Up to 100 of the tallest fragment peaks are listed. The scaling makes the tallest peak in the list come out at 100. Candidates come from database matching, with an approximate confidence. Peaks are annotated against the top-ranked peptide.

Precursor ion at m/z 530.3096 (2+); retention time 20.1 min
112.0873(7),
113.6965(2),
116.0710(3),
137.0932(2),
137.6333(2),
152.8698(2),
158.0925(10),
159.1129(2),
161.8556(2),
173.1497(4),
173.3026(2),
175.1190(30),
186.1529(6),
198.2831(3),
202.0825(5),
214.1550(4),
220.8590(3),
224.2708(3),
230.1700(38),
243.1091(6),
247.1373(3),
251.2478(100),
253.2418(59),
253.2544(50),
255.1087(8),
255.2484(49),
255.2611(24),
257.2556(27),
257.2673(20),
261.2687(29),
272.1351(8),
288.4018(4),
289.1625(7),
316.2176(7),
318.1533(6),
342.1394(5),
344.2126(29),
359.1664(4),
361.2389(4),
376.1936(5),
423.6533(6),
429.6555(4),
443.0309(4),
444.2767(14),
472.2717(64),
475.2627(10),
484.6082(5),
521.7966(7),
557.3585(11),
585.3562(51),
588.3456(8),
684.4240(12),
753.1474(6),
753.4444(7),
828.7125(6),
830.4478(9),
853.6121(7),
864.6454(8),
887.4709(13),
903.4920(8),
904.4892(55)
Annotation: 175.12 [y1 +R]; 289.16 [y2 +N]; 376.19 [y3 +S]; 475.26 [y4 +V]; 588.35 [y5 +L]; 344.21 [b1 +(+229.16)-N]; 472.27 [b2 +Q]; 585.36 [b3 +L]; 684.42 [b4 +V]; 158.09 [y1-NH3]; 272.14 [y2-NH3]; 359.17 [y3-NH3]; 753.44 [b5-H2O]; 316.22 [a1]; 444.28 [a2]; 557.36 [a3]; 521.80 [precursor-NH3²⁺]; 112.09 [imm(R-NH3)]; 230.17 [intact tag]
Possible sequences: {"(+229.16)-NQLVSNR": 0.99}
Calculated mass: 1058.6035 Da; Bonds covered: 6 of 6; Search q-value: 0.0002; Measured neutral mass: 1058.605 Da; Residues whose order the peaks leave open: none

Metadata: Sample origin: Lathyrus oleraceus subsp. oleraceus. Sample details: material: seed protein isolate. Digestion was done with trypsin. Spectrometer: Q Exactive.